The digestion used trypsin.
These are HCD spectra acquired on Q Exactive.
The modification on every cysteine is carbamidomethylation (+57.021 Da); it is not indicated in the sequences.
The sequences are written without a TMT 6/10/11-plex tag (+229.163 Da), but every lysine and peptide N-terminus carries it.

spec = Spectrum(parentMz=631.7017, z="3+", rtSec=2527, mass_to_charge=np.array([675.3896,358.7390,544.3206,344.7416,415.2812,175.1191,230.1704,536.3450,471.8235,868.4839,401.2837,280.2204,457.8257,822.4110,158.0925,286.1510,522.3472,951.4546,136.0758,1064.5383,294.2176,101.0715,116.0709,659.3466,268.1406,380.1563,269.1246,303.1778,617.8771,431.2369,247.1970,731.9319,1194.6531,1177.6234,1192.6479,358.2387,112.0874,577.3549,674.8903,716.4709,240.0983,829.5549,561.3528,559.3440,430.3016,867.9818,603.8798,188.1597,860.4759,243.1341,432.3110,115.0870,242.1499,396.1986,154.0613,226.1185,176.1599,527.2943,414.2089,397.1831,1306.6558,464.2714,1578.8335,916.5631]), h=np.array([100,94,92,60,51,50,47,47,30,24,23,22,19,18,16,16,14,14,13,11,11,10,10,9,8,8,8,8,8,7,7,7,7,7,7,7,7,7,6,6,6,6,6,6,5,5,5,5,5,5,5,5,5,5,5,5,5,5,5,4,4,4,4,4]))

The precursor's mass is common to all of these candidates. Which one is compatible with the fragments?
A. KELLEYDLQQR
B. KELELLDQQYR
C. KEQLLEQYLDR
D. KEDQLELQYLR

A, peptide KELLEYDLQQR.

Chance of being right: 99%
Marked peaks: 675.39 = b7^2 | 358.74 = b2^2 | 544.32 = y4 | 415.28 = b3^2 | 175.12 = y1 | 230.17 = whole tag | 536.35 = b5^2 | 471.82 = b4^2 | 822.41 = y6 | 158.09 = y1-NH3 | 286.15 = y2-NH3 | 951.45 = y7 | 136.08 = immonium Y | 1064.54 = y8 | 294.22 = b1^2 | 101.07 = immonium Q | 659.35 = y5 | 303.18 = y2 | 617.88 = b6^2 | 431.24 = y3 | 731.93 = b8^2 | 1177.62 = y9 | 112.09 = immonium R-NH3 | 716.47 = b2 | 829.55 = b3 | 243.13 = internal EL | 242.15 = internal LQ | 527.29 = y4-NH3 | 414.21 = y3-NH3 | 1306.66 = y10